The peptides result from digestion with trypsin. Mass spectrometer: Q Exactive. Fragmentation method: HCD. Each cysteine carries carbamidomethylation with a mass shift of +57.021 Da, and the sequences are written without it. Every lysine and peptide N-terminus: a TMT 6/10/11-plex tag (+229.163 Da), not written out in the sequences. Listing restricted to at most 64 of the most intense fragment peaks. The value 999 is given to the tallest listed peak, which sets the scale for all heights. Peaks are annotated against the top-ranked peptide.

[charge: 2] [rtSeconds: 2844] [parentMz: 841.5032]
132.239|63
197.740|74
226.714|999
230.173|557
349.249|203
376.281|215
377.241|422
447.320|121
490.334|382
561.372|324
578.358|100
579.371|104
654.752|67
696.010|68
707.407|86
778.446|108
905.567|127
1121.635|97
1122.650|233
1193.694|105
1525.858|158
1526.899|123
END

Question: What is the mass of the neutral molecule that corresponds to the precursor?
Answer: That works out to 1680.992 Da: (m/z − 1.00728) × 2.

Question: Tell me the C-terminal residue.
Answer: The residue is lysine (K).

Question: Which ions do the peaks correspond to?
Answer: 376.28 -> y1, 447.32 -> y2, 578.36 -> y3, 707.41 -> y4, 778.45 -> y5, 1121.64 -> y8, 377.24 -> b1, 490.33 -> b2, 561.37 -> b3, 349.25 -> a1, 230.17 -> intact tag

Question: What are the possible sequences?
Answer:
- FIAPVFAEMAK | almost certain

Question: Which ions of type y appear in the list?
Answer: y1, y2, y3, y4, y5 and y8.

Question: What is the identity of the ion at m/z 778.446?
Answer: At m/z 778.446: y5, corresponding to the last 5 residues (AEMAK), charge 1+.

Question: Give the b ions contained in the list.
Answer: b1, b2 and b3.